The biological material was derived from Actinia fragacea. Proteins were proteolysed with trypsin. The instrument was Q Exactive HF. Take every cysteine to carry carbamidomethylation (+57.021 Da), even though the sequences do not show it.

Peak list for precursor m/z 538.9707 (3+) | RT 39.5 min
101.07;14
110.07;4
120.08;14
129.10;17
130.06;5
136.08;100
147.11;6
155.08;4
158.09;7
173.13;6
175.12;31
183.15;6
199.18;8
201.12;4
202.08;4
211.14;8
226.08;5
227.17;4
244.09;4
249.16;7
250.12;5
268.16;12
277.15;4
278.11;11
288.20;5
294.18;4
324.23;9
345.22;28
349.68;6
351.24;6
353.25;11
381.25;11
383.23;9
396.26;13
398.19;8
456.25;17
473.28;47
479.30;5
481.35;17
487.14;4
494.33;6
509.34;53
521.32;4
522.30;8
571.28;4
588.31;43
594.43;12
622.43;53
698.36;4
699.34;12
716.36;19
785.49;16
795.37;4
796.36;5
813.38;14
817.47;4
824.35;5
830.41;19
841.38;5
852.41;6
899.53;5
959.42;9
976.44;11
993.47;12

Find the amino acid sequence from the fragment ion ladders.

Precursor m/z 538.9707 at 3+ works out to 1613.890 Da neutral mass.

Beginning at water plus a proton (19.018), read the y ions from the C-terminus:
y1 175.12: +156.10 = R
y2 288.20: +113.08 = L/I
y3 345.22: +57.02 = G
y4 473.28: +128.06 = Q
y5 588.31: +115.03 = D
y6 716.36: +128.05 = Q
y7 830.41: +114.05 = N
y8 993.47: +163.06 = Y
Delta mass, final y ion to intact peptide (MH+): 621.43 = an open gap

For the b series, read from the N-terminus and start from a proton (1.007):
b ion 396.26: +395.25 = an open gap
b ion 509.34: +113.08 = L/I
b ion 622.43: +113.09 = L/I
b ion 785.49: +163.06 = Y
b ion 899.53: +114.04 = N

These singly charged ions give only part of the sequence: (395.25 Da)LLYNQDQGLR. Each L may be isoleucine.

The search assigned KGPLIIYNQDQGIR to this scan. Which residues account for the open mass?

Gap 395.25 -> KGPL (395.253)
Its calculated mass is 1613.889 Da, and the precursor gives 1613.890.

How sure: high
Peak annotations: 101.07 = immonium Q | 136.08 = immonium Y | 155.08 = internal-GP | 158.09 = y1-NH3 | 175.12 = y1 | 183.15 = internal-PL-CO | 199.18 = internal-LI-CO | 211.14 = internal-PL | 227.17 = internal-LI | 244.09 = internal-QD | 249.16 = internal-IY-CO | 250.12 = internal-YN-CO | 268.16 = internal-GPL | 277.15 = internal-IY | 278.11 = internal-YN | 288.20 = y2 | 324.23 = internal-PLI | 345.22 = y3 | 349.68 = y6-H2O++ | 381.25 = internal-GPLI | 396.26 = b4 | 456.25 = y4-NH3 | 473.28 = y4 | 481.35 = a5 | 509.34 = b5 | 571.28 = y5-NH3 | 588.31 = y5 | 594.43 = a6 | 622.43 = b6 | 698.36 = y6-H2O | 699.34 = y6-NH3 | 716.36 = y6 | 785.49 = b7 | 813.38 = y7-NH3 | 830.41 = y7 | 899.53 = b8 | 976.44 = y8-NH3 | 993.47 = y8